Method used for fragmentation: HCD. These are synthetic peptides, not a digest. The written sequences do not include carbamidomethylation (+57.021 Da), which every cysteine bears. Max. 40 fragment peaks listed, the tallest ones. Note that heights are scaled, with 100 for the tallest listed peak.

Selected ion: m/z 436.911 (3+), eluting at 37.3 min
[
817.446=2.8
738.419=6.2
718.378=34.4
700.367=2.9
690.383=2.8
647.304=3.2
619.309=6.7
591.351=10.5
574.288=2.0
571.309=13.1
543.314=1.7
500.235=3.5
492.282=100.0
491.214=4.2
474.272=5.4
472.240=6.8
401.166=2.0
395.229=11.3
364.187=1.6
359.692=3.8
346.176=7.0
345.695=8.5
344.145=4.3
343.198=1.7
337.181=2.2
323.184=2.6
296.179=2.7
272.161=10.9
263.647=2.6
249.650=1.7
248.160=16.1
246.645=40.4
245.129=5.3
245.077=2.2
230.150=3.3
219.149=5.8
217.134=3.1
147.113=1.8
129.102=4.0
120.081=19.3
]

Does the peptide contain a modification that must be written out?
No, there is none to report.

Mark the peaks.
- immonium F, 120.081
- y1-H2O+, 129.102
- y1+, 147.113
- int(PF-CO), 217.134
- y2-H2O+, 230.150
- int(DE), 245.077
- int(PF), 245.129
- y4++, 246.645
- y2+, 248.160
- y5++, 296.179
- b3+, 343.198
- int(DEV), 344.145
- int(PFT), 346.176
- b6++, 359.692
- y3+, 395.229
- b4+, 472.240
- y4-H2O+, 474.272
- int(DEVF), 491.214
- y4+, 492.282
- a5+, 543.314
- b5+, 571.309
- y5+, 591.351
- a6+, 690.383
- b6-H2O+, 700.367
- b6+, 718.378
- y6+, 738.419
- b7+, 817.446

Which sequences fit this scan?
- VKDEVFVPFTK (99%)